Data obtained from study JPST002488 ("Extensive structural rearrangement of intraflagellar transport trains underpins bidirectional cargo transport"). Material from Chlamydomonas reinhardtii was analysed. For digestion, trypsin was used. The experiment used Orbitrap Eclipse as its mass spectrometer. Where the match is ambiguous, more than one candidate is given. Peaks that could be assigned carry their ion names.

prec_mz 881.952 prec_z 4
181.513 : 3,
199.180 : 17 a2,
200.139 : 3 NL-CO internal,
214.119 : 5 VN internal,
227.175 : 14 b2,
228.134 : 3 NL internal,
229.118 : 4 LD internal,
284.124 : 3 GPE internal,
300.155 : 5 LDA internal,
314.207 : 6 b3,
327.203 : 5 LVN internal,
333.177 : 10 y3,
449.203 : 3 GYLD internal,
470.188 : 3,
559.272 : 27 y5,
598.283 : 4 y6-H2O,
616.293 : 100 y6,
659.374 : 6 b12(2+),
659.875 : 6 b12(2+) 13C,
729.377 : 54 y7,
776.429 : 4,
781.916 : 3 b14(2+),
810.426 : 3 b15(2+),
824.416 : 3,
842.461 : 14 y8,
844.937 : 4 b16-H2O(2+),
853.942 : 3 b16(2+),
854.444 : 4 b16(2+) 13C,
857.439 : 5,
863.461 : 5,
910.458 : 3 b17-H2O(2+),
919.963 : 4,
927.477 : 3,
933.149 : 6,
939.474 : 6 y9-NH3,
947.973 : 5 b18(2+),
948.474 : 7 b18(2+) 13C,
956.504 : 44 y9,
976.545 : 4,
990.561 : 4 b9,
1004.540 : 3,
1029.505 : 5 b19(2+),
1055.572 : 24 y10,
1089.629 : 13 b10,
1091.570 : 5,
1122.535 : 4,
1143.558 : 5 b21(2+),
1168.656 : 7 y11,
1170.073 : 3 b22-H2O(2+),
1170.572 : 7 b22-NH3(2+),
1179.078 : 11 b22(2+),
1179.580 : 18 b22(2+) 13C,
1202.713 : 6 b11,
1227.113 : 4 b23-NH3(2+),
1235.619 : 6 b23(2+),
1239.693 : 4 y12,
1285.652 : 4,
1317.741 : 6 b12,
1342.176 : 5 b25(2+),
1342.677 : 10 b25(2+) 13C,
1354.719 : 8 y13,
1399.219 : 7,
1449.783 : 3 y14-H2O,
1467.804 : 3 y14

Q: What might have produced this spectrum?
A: ILSPELHSLVLDMNGSMGYLDALVNLIGPEGEK
How sure: 99%
Other possibilities: n/a

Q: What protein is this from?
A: Nuclear gene (Q39605), residues 203 to 235; it is shared, with other genes numbering 1.

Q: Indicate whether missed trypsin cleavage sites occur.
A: The peptide contains none.

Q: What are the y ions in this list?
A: y3, y5, y6, y7, y8, y9, y10, y11, y12, y13 and y14.

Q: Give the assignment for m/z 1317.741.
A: Peak at m/z 1317.741, assigned b12: the first 12 residues (ILSPELHSLVLD), charge 1+.